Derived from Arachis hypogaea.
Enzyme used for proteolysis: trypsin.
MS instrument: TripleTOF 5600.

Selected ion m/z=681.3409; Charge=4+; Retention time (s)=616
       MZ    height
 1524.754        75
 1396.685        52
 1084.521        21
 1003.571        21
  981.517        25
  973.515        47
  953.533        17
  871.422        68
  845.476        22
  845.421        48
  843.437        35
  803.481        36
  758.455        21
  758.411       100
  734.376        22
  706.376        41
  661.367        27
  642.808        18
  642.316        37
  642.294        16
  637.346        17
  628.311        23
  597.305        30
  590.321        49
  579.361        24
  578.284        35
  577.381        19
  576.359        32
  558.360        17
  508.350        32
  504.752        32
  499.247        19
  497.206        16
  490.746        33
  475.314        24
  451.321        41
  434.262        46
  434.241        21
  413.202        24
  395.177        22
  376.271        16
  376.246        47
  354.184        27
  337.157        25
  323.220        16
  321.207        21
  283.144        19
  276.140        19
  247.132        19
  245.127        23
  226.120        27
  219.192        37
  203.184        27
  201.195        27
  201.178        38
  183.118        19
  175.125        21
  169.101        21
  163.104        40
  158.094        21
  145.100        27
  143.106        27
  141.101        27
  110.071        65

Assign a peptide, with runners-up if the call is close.
1. (+304.21)-EYHHHFQLQPQQSPANTLSR: 99%

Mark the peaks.
m/z 110.071: Imm-H
m/z 158.094: y1-NH3
m/z 245.127: y2-NH3
m/z 434.262: b1
m/z 504.752: b5^2
m/z 578.284: b6^2
m/z 590.321: y5
m/z 642.316: b7^2
m/z 661.367: y6
m/z 706.376: a3
m/z 734.376: b3
m/z 758.411: y7
m/z 843.437: a4
m/z 871.422: b4
m/z 973.515: y9
m/z 1084.521: y10-NH3
m/z 1396.685: b8
m/z 1524.754: b9

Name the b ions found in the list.
b1, b3, b4, b5, b6, b7, b8 and b9.

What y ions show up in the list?
y5, y6, y7 and y9.